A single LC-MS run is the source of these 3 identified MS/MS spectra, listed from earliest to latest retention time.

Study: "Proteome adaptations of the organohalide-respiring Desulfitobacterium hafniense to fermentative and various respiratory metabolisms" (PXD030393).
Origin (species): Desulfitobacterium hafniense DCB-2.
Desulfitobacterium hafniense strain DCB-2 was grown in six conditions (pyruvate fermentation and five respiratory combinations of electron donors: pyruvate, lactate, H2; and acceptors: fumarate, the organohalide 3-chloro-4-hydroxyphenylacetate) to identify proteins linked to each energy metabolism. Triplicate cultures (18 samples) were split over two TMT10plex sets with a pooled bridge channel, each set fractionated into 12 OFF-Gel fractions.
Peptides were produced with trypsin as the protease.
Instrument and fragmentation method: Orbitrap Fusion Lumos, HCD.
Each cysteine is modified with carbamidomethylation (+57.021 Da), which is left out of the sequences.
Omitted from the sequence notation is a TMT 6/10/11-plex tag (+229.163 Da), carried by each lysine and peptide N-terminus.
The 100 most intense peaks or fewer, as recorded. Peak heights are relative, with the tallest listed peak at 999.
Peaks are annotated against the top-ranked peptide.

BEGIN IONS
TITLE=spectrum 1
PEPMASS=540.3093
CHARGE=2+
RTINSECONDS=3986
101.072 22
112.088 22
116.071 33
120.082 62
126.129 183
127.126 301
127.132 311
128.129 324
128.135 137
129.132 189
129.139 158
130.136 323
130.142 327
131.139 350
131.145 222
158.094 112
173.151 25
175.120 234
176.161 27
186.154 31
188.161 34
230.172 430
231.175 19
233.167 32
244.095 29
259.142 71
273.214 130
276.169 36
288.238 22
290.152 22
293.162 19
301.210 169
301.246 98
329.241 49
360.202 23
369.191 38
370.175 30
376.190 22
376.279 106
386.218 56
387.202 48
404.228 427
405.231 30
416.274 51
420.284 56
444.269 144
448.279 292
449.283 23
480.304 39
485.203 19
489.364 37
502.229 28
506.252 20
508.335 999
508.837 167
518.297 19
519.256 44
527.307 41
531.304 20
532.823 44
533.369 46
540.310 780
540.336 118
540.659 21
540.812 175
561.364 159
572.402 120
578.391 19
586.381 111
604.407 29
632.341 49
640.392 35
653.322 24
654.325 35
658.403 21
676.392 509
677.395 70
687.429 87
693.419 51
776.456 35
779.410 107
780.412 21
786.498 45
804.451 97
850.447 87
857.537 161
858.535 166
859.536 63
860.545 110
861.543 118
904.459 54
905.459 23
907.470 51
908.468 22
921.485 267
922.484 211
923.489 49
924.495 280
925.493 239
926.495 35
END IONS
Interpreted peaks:
101.072 → imm. Q
112.088 → imm. R-17
120.082 → imm. F
126.129 → reporter
127.126 → reporter
127.132 → reporter
128.129 → reporter
128.135 → reporter
129.132 → reporter
129.139 → reporter
130.136 → reporter
130.142 → reporter
131.139 → reporter
131.145 → reporter
158.094 → y1-17
175.120 → y1
230.172 → tag ion
231.175 → tag ion isotope
259.142 → y2-17
273.214 → a1
276.169 → y2
301.210 → b1
376.190 → int FID
386.218 → y3-18
387.202 → y3-17
404.228 → y3
405.231 → y3 isotope
420.284 → a2
448.279 → b2
449.283 → b2 isotope
502.229 → y4-17
519.256 → y4
531.304 → precursor-18^2+
533.369 → a3
540.310 → precursor^2+
540.812 → precursor^2+ isotope
561.364 → b3
632.341 → y5
676.392 → b4
677.395 → b4 isotope
776.456 → a5
779.410 → y6
780.412 → y6 isotope
804.451 → b5
Candidates:
1) AFIDQTR (99%)
Calculated monoisotopic mass: 1078.5974 Da
Bond coverage: 6 of 6
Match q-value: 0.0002
Taxon: Desulfitobacterium hafniense

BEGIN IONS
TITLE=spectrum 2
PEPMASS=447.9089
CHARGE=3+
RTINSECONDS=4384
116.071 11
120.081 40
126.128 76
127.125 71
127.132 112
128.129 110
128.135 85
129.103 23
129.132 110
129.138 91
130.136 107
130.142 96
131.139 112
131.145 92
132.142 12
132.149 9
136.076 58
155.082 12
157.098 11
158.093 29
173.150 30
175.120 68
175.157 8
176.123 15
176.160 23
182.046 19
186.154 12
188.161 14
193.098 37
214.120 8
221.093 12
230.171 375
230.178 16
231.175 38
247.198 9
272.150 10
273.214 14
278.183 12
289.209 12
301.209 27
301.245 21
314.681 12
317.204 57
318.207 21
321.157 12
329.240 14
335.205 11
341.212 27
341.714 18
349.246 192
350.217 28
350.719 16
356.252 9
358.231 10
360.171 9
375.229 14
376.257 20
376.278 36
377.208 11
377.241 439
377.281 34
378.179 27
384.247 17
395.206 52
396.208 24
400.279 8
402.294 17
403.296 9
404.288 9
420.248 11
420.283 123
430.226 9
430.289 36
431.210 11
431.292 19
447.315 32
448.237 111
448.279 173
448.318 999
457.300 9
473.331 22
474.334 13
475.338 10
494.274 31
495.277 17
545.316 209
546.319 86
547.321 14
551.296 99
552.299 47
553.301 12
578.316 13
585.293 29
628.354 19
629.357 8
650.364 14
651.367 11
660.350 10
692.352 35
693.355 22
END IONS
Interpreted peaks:
126.128 → reporter
127.125 → reporter
127.132 → reporter
128.129 → reporter
128.135 → reporter
129.132 → reporter
129.138 → reporter
130.136 → reporter
130.142 → reporter
131.139 → reporter
131.145 → reporter
132.142 → reporter isotope
132.149 → reporter isotope
136.076 → imm. Y
158.093 → y1-17
175.120 → y1
176.123 → y1 isotope
214.120 → int GVG
230.171 → tag ion
231.175 → tag ion isotope
289.209 → a1
317.204 → b1
318.207 → b1 isotope
321.157 → y2-17
378.179 → y3-17
395.206 → y3
396.208 → y3 isotope
402.294 → a2
403.296 → a2 isotope
430.289 → b2
431.292 → b2 isotope
494.274 → y4
495.277 → y4 isotope
545.316 → b3
546.319 → b3 isotope
547.321 → b3 2nd isotope
551.296 → y5
552.299 → y5 isotope
553.301 → y5 2nd isotope
628.354 → b4-64
629.357 → b4-64 isotope
650.364 → y6
651.367 → y6 isotope
692.352 → b4
693.355 → b4 isotope
Candidates:
1) SLDM[Oxidation]VGVGYR (99%)
Calculated monoisotopic mass: 1340.6961 Da
Bond coverage: 8 of 9
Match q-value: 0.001
Taxon: Desulfitobacterium hafniense

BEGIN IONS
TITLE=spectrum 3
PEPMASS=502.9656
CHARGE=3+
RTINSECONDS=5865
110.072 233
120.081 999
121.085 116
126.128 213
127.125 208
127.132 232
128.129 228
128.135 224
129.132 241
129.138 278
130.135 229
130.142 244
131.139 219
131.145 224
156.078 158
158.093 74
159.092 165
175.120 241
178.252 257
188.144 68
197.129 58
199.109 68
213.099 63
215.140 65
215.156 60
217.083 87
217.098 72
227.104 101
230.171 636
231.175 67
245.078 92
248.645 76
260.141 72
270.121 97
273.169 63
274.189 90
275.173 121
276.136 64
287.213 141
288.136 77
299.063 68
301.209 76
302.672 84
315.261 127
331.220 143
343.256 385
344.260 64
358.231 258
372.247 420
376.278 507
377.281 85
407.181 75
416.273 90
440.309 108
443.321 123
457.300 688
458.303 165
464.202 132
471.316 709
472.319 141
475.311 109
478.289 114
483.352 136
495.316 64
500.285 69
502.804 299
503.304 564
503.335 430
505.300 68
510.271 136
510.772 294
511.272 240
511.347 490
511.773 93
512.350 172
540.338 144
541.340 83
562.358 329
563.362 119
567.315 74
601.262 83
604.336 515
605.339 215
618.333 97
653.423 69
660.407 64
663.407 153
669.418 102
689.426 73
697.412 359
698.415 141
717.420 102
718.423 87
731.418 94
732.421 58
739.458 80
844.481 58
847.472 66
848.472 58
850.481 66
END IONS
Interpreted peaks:
120.081 → imm. F
121.085 → imm. F isotope
126.128 → reporter
127.125 → reporter
127.132 → reporter
128.129 → reporter
128.135 → reporter
129.132 → reporter
129.138 → reporter
130.135 → reporter
130.142 → reporter
131.139 → reporter
131.145 → reporter
159.092 → imm. W
230.171 → tag ion
231.175 → tag ion isotope
273.169 → y2-17^2+
301.209 → b1
372.247 → b2
376.278 → y1
377.281 → y1 isotope
443.321 → a3
471.316 → b3
472.319 → b3 isotope
562.358 → y2
563.362 → y2 isotope
663.407 → y3
669.418 → a5
697.412 → b5
698.415 → b5 isotope
844.481 → b6
Candidates:
1) AAVPEFTWK (99%)
Calculated monoisotopic mass: 1505.8648 Da
Bond coverage: 7 of 8
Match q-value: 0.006
Taxon: Desulfitobacterium hafniense